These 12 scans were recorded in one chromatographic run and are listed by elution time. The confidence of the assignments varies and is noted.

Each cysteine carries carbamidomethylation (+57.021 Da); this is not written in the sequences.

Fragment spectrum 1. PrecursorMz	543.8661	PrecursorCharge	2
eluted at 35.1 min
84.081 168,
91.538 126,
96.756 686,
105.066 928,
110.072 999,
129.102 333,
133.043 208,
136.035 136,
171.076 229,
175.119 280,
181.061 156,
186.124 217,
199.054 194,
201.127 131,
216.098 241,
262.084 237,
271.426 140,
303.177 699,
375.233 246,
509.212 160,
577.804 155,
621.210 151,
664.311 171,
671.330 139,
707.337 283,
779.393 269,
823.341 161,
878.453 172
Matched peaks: -
Potential peptides: none found

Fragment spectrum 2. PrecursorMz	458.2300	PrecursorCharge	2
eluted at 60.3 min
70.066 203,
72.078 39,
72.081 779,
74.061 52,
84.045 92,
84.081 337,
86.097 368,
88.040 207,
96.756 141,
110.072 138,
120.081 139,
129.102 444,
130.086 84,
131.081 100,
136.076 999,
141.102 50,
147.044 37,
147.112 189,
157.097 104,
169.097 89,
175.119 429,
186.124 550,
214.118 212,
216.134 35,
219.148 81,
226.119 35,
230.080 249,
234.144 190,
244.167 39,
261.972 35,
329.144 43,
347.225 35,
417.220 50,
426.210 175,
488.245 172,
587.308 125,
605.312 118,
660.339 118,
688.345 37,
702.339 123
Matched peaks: 175.119: y1, 488.245: y4, 587.308: y5, 702.339: y6, 214.118: b2, 329.144: b3, 186.124: a2, 70.066: Imm-P, 72.081: Imm-V, 74.061: Imm-T, 88.040: Imm-D
Potential peptides:
  NVDVPTDR | tentative

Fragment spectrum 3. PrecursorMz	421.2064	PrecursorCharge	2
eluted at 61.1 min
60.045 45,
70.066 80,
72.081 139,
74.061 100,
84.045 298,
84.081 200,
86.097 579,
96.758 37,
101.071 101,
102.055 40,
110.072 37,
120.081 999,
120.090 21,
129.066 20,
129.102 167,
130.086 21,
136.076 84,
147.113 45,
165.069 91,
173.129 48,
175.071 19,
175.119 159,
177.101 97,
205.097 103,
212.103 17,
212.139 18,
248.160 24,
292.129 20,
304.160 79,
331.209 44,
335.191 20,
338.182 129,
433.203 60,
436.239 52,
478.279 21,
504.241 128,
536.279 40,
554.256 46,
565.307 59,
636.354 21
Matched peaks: 175.119: y1, 338.182: y2, 554.256: y4, 175.071: b2, 60.045: a1, 74.061: Imm-T, 86.097: Imm-L/I, 136.076: Imm-Y
Potential peptides:
  SSITDYR | tentative

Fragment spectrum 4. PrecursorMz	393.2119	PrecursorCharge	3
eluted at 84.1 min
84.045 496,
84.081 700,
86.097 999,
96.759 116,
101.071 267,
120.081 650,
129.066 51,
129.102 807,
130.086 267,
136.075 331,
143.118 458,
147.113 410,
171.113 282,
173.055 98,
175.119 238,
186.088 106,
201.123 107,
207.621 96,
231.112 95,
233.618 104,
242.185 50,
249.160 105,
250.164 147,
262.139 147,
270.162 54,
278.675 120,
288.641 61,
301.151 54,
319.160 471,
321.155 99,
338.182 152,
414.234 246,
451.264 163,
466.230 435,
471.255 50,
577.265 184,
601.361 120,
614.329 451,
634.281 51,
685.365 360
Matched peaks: 147.113: y1, 262.139: y2, 414.234: b4, 207.621: b4²⁺, 129.102: y1-H2O, 130.086: y1-NH3, 84.081: Imm-K-NH3, 120.081: Imm-F
Potential peptides:
  KAVDFNAAVDK | good
Molecular formula: C52H84N14O17; Intensity explained: 33%; Bonds covered: 3 of 10; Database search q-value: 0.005

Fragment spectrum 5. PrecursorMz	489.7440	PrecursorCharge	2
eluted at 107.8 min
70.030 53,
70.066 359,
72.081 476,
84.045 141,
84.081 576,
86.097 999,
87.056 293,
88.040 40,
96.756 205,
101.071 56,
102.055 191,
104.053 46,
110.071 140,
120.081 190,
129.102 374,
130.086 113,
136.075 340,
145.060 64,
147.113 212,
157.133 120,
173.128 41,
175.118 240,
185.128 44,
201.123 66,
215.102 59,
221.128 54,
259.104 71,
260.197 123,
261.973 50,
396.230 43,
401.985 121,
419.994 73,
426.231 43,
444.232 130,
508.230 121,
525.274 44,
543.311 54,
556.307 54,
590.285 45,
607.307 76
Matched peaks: 175.118: y1, 508.230: y3, 607.307: y4, 145.060: b2, 259.104: b3, 444.232: y3-CH4SO, 590.285: y4-NH3, 72.081: Imm-V, 86.097: Imm-L/I, 87.056: Imm-N, 104.053: Imm-M
Potential peptides:
  SGNLVWM(ox)R | fair

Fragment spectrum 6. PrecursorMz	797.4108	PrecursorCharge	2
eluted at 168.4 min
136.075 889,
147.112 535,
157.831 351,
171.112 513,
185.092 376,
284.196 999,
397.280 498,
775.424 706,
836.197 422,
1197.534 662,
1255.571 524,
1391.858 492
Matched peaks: 147.112: y1, 1197.534: y11, 171.112: b2, 284.196: b3, 397.280: b4, 185.092: int(PS), 136.075: Imm-Y
Potential peptides:
  GLLIYTSDNANPSTK | fair

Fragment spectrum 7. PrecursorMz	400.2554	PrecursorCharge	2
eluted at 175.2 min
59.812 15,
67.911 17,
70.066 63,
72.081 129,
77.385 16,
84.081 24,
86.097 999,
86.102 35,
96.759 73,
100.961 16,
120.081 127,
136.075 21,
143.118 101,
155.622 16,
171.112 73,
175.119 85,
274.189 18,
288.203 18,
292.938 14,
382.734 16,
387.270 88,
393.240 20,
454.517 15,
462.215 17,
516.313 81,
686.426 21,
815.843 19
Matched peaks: 175.119: y1, 274.189: y2, 387.270: y3, 516.313: y4, 686.426: y6, 171.112: b2, 143.118: a2, 72.081: Imm-V, 86.097: Imm-L/I
Potential peptides:
  LGLELVR | good
Molecular formula: C36H66N10O10; Intensity explained: 75%; Bonds covered: 6 of 6; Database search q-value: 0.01

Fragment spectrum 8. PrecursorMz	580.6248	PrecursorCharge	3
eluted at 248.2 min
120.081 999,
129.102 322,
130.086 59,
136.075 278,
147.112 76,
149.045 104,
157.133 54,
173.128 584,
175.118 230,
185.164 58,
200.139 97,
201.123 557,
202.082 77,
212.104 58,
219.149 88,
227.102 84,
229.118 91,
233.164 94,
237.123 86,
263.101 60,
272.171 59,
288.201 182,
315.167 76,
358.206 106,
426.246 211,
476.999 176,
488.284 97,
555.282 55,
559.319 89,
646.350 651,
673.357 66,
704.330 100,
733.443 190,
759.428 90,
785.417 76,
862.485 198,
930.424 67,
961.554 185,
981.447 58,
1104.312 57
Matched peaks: -
Potential peptides: unknown

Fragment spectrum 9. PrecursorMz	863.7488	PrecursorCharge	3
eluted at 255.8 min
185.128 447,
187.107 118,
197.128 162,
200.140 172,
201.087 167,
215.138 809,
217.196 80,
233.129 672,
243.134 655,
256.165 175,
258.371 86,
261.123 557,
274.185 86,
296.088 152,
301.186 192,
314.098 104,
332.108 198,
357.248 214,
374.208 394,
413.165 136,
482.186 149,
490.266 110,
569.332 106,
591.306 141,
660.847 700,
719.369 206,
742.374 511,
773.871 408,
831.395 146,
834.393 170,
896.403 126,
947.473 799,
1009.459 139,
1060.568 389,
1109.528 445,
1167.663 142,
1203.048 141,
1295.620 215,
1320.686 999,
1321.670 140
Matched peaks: -
Potential peptides: none found

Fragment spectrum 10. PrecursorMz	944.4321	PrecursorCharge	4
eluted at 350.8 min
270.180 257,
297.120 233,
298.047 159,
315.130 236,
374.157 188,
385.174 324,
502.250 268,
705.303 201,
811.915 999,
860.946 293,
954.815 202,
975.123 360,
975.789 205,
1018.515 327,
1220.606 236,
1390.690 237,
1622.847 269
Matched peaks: -
Potential peptides: none found

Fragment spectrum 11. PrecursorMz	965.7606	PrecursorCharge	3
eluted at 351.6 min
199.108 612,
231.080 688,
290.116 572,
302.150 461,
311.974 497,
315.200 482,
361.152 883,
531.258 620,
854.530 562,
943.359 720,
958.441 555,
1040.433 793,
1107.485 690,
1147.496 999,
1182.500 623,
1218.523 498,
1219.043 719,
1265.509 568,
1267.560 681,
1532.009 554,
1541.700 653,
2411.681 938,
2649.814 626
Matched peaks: -
Potential peptides: no peptide assigned

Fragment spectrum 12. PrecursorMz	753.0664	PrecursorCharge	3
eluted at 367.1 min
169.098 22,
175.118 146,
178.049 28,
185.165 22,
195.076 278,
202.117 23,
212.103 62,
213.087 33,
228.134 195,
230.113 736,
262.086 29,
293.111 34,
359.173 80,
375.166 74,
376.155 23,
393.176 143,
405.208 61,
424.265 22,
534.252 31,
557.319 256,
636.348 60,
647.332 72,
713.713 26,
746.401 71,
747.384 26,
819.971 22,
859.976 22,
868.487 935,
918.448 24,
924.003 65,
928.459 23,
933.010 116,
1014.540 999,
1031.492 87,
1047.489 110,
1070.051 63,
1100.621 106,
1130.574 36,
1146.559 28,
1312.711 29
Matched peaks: -
Potential peptides: not identified
A peptide near this m/z would explain some peaks: INMVEVM(ox)DPWVR, charge 2, m/z 752.87; its peaks: 175.118: y1, 228.134: b2, 359.173: b3, 557.319: y4, 918.448: y7, 1047.489: y8, 1146.559: y9

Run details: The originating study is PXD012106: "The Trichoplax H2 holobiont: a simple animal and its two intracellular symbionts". Taxon: Trichoplax sp. H2. Sample details: material: whole animals. Protease for the digest: trypsin. Peptides were fragmented with HCD and the spectra were recorded on Q Exactive.